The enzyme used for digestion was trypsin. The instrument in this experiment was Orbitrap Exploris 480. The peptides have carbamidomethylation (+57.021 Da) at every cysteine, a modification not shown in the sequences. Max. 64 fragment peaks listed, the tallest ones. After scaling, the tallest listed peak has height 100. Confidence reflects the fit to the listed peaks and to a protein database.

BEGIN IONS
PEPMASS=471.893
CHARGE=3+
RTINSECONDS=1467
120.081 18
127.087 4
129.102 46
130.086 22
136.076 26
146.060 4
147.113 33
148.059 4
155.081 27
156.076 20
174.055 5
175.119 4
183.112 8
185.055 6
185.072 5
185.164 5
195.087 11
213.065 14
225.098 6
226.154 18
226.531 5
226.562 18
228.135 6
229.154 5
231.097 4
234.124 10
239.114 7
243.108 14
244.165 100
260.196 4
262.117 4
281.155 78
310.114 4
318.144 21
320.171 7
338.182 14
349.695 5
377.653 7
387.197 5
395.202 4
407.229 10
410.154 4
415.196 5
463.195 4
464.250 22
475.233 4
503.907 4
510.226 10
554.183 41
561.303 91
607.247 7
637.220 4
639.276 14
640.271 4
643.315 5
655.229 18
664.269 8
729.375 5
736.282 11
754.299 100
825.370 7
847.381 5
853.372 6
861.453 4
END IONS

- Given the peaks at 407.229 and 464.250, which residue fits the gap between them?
  Here the gap is 57.021, a match for glycine (G) with its residue mass of 57.021.

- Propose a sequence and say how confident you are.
  VTHGDEDVPGYPK
Estimated probability: 0.99

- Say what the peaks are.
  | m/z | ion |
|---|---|
| 147.113 | y1 +K |
| 244.165 | y2 +P |
| 407.229 | y3 +Y |
| 464.250 | y4 +G |
| 561.303 | y5 +P |
| 281.155 | y5^2 |
| 338.182 | b3 +VTH |
| 395.202 | b4 +G |
| 510.226 | b5 +D |
| 639.276 | b6 +E |
| 754.299 | b7 +D |
| 377.653 | b7^2 |
| 853.372 | b8 +V |
| 129.102 | y1-18 |
| 130.086 | y1-17 |
| 226.154 | y2-18 |
| 183.112 | b2-18 |
| 320.171 | b3-18 |
| 736.282 | b7-18 |
| 825.370 | a8 |
| 127.087 | int PG-28 |
| 155.081 | int PG |
| 195.087 | int HG |
| 239.114 | int TH |
| 310.114 | int HGD |
| 318.144 | int PGY |
| 415.196 | int PGYP |
| 136.076 | imm Y |

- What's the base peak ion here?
  Identity of m/z 244.165: y2 - the last 2 residues (PK), charge 1+.